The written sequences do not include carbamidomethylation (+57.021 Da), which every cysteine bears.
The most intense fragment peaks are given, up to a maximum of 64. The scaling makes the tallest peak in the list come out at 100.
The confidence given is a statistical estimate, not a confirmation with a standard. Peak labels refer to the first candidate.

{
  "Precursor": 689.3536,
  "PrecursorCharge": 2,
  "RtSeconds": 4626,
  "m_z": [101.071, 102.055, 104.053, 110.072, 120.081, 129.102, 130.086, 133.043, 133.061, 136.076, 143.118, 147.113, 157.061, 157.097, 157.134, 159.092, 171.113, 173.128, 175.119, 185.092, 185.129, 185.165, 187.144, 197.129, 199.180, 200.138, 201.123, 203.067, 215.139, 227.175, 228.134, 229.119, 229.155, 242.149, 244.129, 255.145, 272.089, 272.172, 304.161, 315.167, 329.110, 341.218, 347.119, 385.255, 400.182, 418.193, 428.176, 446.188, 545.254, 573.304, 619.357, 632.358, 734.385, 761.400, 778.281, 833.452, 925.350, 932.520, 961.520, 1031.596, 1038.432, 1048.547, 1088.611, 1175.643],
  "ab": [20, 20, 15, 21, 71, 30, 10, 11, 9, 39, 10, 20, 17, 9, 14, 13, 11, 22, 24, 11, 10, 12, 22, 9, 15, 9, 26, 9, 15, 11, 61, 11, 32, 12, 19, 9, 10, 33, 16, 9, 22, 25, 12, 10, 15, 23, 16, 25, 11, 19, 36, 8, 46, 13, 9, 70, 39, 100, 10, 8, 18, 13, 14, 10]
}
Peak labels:
mz,ion
932.520,y8
833.452,y7
734.385,y6
136.076,immonium Y
619.357,y5
272.172,y2
446.188,b5
175.119,y1
418.193,a5
329.110,b4-H2O
244.129,internal SGV
428.176,b5-H2O
1088.611,y10
347.119,b4
545.254,b6
272.089,b3-H2O
1175.643,y11
385.255,y3
203.067,b2
255.145,y2-NH3
1031.596,y9
Putative IDs: {"N[+0.9840]SSGVVVDAYIPR": 0.99}
PTMs: deamidation on N1
Error: -0.7 ppm
Matched intensity: 42%
Cleavages seen: 10 of 12
Protein match: 40S ribosomal protein S21 (GL50803_007082, A8B484)
Residues: 10-22
Protein's organism: Giardia intestinalis
Neutral mass: 1376.693 Da
Order taken from the database: N1-S2, A9-Y10

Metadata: organism=Giardia lamblia ATCC 50803. Recorded for this sample: material: trophozoite cells; medium: TYI-S-33; strain: WB-C6; genotype: parental, metronidazole sensitive. Digestion was done with trypsin. Fragmentation by HCD; spectra measured on Q Exactive Plus.